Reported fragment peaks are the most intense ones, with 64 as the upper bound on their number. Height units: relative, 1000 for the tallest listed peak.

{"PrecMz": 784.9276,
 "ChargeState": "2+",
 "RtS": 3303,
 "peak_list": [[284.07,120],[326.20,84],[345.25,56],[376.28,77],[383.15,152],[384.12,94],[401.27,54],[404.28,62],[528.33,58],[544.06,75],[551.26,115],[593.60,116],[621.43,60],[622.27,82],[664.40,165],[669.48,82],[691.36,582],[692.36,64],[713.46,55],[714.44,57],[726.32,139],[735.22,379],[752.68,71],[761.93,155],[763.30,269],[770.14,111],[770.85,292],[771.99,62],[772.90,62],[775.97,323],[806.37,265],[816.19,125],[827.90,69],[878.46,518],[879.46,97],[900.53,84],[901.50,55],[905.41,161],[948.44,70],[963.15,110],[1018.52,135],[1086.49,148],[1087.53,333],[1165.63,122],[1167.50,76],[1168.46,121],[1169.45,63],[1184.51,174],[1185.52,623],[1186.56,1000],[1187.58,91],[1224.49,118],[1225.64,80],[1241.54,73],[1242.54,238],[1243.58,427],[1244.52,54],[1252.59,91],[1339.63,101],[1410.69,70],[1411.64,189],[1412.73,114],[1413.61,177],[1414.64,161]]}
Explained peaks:
691.36: y3
806.37: y4
905.41: y5
1018.52: y6
1165.63: y7
1252.59: y8
404.28: b2
551.26: b3
664.40: b4
763.30: b5
878.46: b6
775.97: precursor-18(2+)
692.36: y3+i
879.46: b6+i
Hits:
1. [TMT6plex]-SSFLVDC[Nethylmaleimide]SK[TMT6plex]	99%
Modified residues: a TMT 6/10/11-plex tag on the N-terminus, N-ethylmaleimide on C7 and a TMT 6/10/11-plex tag on K9
Precursor error: +5.4 ppm
Cleavages seen: 6 of 8
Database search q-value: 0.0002
Protein: Filamin-B (Flnb, Q80X90)
Location: 2531-2539
Organism: Mus musculus
Neutral mass: 1567.841 Da
Order not shown by the fragments: C7-K9

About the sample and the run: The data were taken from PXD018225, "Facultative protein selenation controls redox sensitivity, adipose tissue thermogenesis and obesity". Derived from Mus musculus. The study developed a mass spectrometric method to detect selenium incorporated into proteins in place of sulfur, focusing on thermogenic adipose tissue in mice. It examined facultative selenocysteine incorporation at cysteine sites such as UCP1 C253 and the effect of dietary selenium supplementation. For digestion, trypsin was used. Spectra were recorded on LTQ Orbitrap Velos using CID fragmentation. MS2 resolution: low (0.5 m/z tolerance).